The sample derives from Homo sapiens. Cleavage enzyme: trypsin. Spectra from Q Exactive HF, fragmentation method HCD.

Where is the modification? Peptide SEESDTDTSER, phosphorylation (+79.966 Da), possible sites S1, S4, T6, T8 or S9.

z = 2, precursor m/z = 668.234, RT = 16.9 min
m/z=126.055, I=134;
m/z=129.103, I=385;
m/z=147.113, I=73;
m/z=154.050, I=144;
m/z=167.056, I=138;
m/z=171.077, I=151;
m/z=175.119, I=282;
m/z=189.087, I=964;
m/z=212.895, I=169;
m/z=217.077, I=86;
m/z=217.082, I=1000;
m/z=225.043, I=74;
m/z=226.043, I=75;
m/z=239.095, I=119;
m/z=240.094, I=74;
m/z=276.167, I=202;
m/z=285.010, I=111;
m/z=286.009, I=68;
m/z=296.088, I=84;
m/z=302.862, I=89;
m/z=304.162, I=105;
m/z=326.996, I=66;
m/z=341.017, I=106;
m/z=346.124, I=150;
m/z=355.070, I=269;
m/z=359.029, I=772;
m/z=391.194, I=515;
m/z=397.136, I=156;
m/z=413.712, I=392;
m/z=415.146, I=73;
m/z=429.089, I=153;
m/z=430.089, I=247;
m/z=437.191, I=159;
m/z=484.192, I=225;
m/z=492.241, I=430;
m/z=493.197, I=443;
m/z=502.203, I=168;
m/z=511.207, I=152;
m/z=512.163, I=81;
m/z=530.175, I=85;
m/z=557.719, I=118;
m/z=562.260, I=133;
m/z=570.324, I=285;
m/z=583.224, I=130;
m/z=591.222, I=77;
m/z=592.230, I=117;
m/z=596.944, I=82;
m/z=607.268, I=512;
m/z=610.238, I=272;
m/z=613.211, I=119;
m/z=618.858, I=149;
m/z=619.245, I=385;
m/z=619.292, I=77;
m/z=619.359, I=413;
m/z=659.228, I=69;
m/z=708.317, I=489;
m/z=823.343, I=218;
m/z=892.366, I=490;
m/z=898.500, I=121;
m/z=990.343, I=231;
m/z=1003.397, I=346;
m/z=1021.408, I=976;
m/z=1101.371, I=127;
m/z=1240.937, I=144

S4 carries the modification: SEES[Phospho]DTDTSER. On the basis of y6 at 708.317 and y7 at 823.343, the site that fits is S4, not T6. b2 at 217.082, b3 at 346.124 and y8 at 990.343 will fit S4 but will not fit S1. S4, not T8, is consistent with y4 at 492.241, y5 at 607.268 and y6 at 708.317.

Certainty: 99%
Matched peaks: y1 175.119 | a2 189.087 | b2 217.082 | y2 304.162 | b3 346.124 | y3 391.194 | b4-H3PO4 415.146 | y4 492.241 | y9-H3PO4^2+ 511.207 | b5-H3PO4 530.175 | y5 607.268 | prec-H3PO4^2+ 619.245 | prec-H2O^2+ 659.228 | y6 708.317 | y7 823.343 | y8-H3PO4 892.366 | y8 990.343 | y9-H3PO4 1021.408 | y9-H2O 1101.371